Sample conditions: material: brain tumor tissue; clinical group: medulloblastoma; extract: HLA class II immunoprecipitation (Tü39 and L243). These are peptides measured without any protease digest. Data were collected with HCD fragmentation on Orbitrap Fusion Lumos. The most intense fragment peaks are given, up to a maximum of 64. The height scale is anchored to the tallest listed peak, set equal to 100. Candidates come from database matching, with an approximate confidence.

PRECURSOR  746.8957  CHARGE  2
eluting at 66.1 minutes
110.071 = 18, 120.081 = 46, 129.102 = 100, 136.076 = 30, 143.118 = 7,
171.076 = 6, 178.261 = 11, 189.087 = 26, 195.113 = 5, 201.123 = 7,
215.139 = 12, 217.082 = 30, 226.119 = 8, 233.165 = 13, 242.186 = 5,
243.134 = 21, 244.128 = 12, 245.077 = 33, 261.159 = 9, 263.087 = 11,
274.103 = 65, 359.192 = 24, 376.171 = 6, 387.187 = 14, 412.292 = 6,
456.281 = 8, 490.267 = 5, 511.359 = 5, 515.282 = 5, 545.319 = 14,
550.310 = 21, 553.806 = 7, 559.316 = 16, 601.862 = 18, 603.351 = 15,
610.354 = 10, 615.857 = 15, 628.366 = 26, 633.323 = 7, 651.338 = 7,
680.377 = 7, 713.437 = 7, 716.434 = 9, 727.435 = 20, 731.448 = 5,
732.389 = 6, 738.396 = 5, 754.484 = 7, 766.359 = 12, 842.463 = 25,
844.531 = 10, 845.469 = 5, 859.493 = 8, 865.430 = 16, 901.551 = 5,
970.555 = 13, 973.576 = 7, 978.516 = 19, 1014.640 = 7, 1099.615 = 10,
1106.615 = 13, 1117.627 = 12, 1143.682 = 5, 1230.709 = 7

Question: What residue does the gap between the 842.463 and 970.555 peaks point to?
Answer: The gap comes to 128.092. The residue that fits is lysine (K), residue mass 128.095.

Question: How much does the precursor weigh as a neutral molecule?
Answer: Computed: 1491.777 Da. Method: (m/z − 1.00728) × 2.

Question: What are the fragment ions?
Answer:
| m/z | ion |
|---|---|
| 263.09 | y2 +ED |
| 376.17 | y3 +L |
| 651.34 | y5 +KF |
| 766.36 | y6 +D |
| 865.43 | y7 +V |
| 978.52 | y8 +L |
| 1106.62 | y9 +K |
| 553.81 | y9++ |
| 610.35 | y10++ +L |
| 217.08 | b2 +SE |
| 274.10 | b3 +G |
| 387.19 | b4 +L |
| 515.28 | b5 +K |
| 628.37 | b6 +L |
| 727.44 | b7 +V |
| 842.46 | b8 +D |
| 970.56 | b9 +K |
| 1117.63 | b10 +F |
| 559.32 | b10++ |
| 1230.71 | b11 +L |
| 615.86 | b11++ |
| 680.38 | b12++ +E |
| 245.08 | y2-H2O |
| 633.32 | y5-H2O |
| 1099.62 | b10-H2O |
| 550.31 | b10-H2O++ |
| 189.09 | a2 |
| 359.19 | a4 |
| 215.14 | int(LE-CO) |
| 233.17 | int(FL-CO) |
| 242.19 | int(LK) |
| 243.13 | int(LE) |
| 244.13 | int(DK) |
| 261.16 | int(FL) |
| 412.29 | int(GLKL) |
| 456.28 | int(KLVD) |
| 490.27 | int(VDKF) |
| 120.08 | F immonium |

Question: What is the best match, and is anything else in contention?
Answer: SEGLKLVDKFLED (99%)

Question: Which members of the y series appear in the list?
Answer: y2, y3, y5, y6, y7, y8, y9 and y10.

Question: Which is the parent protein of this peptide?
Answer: Alpha-1-antitrypsin (SERPINA1, P01009), residues 145 to 157.